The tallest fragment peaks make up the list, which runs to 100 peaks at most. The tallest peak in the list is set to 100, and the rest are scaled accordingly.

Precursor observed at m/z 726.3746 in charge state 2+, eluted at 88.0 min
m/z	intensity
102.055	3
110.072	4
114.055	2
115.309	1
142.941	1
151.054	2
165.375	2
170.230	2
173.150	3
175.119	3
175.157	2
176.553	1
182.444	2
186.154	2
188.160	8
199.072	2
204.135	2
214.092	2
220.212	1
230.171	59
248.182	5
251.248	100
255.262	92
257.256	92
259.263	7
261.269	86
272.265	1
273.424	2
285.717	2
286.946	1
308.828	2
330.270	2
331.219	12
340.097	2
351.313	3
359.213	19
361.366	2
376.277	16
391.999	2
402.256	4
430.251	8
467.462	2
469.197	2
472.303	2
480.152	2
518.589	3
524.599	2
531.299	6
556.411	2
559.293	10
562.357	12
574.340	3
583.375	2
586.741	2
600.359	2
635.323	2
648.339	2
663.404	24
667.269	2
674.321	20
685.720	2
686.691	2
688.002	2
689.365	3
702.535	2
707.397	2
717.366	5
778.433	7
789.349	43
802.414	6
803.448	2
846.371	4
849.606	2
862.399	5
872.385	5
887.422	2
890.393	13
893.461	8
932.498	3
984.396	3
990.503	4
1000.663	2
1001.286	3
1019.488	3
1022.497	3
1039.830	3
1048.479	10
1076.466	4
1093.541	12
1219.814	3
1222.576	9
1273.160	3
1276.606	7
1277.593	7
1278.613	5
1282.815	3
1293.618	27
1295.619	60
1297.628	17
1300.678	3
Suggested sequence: [+229.1629]-EAEDDTWK[+229.1629] (99%)
Modifications: a TMT 6/10/11-plex tag on the N-terminus and a TMT 6/10/11-plex tag on K8
Precursor error: +0.1 ppm
Explained intensity: 32%
From protein: Outer dynein arm-docking complex subunit 4 (MGAL_10B020476, A0A8B6DRX3)
Location: 452-459
Species: Mytilus galloprovincialis
Observed mass: 1450.735 Da
Labelled peaks: 102.055 is immonium E; 230.171 is intact tag; 331.219 is a1; 359.213 is b1; 376.277 is y1; 402.256 is a2; 430.251 is b2; 531.299 is a3; 559.293 is b3; 562.357 is y2; 663.404 is y3; 674.321 is b4; 717.366 is parent-H2O^2; 778.433 is y4; 789.349 is b5; 862.399 is a6; 872.385 is b6-H2O; 890.393 is b6; 893.461 is y5; 1022.497 is y6; 1048.479 is a7; 1076.466 is b7; 1093.541 is y7

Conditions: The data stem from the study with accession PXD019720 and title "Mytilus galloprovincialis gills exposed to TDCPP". Organism of origin: Mytilus galloprovincialis. Sample conditions: run type: fraction series; material: gills; mixed conditions: control, solvent control (acetone) and TDCPP 10 µg/L at 7 and 28 days; extract: high pH reversed-phase peptide fraction; fraction: fraction 1. enzyme=trypsin. Recorded on LTQ Orbitrap Elite.